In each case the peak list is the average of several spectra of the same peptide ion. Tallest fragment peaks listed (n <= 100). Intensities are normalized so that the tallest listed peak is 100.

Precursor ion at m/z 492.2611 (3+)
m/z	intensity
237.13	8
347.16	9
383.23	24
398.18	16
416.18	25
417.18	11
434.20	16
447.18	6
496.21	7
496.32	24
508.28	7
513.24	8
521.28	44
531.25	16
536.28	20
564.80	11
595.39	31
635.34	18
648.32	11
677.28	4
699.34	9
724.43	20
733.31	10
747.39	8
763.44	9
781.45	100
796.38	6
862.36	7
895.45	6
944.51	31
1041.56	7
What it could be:
1. QAFSPYGEVIHVK - 99%
Modified residues: none | Matched intensity: 78% | Order taken from the database: Q1-F3, H11-K13
Assigned peaks: 237.13 -> int HV; 347.16 -> b3; 383.23 -> y3; 416.18 -> b4-18; 434.20 -> b4; 447.18 -> int PYGE; 496.32 -> y4; 513.24 -> b5-18; 521.28 -> y9^2+; 531.25 -> b5; 564.80 -> y10^2+; 595.39 -> y5; 677.28 -> b6-17; 724.43 -> y6; 733.31 -> b7-18; 763.44 -> y7-18; 781.45 -> y7; 862.36 -> b8-18; 944.51 -> y8; 1041.56 -> y9

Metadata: The sample was taken from Zea mays. For these spectra the fragmentation method was CID.